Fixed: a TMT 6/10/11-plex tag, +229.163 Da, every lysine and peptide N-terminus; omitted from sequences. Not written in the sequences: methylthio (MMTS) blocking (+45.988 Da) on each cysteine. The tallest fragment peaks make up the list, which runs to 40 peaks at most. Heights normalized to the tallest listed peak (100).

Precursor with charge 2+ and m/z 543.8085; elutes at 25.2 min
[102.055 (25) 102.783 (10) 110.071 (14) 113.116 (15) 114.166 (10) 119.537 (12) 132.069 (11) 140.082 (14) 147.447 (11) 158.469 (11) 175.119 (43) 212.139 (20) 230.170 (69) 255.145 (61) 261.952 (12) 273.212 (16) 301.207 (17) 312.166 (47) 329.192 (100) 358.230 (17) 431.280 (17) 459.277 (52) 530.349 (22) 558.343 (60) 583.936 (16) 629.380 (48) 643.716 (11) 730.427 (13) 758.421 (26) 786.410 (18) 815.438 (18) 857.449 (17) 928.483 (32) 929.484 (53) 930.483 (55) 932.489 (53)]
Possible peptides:
- AGTVAEGPR	very strong
Modified residues: only the fixed ones | Elemental formula: C43[13C]4H80N13[15N]O15 | Bonds covered: 8 of 8 | Source protein: CDC42 effector protein 1 (CDC42EP1, G1TLM2) | Taxon: Oryctolagus cuniculus
Assignments:
175.119 y1
329.192 y3
786.410 y8
301.207 b1
358.230 b2
459.277 b3
558.343 b4
629.380 b5
758.421 b6
815.438 b7
255.145 y2-NH3
312.166 y3-NH3
273.212 a1
431.280 a3
530.349 a4
730.427 a6
102.055 imm E
230.170 tag ion

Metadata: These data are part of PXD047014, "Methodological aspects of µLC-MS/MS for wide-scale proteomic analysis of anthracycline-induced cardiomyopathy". This one is from Oryctolagus cuniculus. Sample details: strain: New Zealand White; material: left ventricular myocardium; tmt channels: daunorubicin-treated and saline control, 3 animals each. Protease: trypsin. Peptides were fragmented with HCD and the spectra were recorded on Q Exactive.